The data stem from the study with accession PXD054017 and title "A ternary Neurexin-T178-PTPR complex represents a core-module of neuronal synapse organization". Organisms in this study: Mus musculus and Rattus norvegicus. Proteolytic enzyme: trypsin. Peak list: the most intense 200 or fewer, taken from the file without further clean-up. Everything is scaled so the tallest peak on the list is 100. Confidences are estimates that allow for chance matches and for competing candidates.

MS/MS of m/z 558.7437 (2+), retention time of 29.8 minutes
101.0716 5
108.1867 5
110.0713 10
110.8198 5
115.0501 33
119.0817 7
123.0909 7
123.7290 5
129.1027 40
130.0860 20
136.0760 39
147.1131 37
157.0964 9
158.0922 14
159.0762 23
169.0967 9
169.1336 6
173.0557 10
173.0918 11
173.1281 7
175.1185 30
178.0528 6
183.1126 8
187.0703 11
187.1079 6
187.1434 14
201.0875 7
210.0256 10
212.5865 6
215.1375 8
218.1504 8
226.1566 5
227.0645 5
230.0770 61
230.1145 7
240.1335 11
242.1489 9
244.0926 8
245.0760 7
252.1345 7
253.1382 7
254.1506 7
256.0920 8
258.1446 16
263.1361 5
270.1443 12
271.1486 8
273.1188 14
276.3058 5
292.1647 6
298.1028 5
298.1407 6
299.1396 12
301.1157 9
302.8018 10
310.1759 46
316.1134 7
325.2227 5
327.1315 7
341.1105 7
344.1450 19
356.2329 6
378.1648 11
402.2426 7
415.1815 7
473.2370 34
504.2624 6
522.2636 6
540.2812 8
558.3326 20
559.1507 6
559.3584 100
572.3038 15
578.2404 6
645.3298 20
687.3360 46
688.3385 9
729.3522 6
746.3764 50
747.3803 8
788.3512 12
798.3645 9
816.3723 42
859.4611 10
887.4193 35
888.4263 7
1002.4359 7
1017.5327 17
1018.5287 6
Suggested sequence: GGDAEDVYYK
P(correct): 0.99
Not ruled out: none found
Modifications: none | Molecular formula: C49H69N11O19 | Calculated mass: 1115.4771 Da | Explained intensity: 44% | Bond coverage: 8 of 9 | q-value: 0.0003 | Measured neutral mass: 1115.473 Da
Annotation: 115.0501 b2, 129.1027 y1-H2O, 130.0860 y1-NH3, 136.0760 imm Y, 147.1131 y1, 230.0770 b3, 244.0926 internal GDA, 273.1188 a4, 292.1647 y2-H2O, 298.1028 internal DAE-H2O, 301.1157 b4, 310.1759 y2, 316.1134 internal DAE, 344.1450 internal EDV, 378.1648 internal DVY, 415.1815 internal AEDV, 473.2370 y3, 572.3038 y4, 687.3360 y5, 688.3385 y5 isotope, 798.3645 y6-H2O, 816.3723 y6, 887.4193 y7, 888.4263 y7 isotope, 1002.4359 y8
Probably co-isolated: VGTLTQDVQR/2 at m/z 558.80, with 157.0964 b2, 175.1185 y1, 258.1446 b3, 402.2426 y3, 645.3298 y5, 746.3764 y6, 859.4611 y7, 1017.5327 y9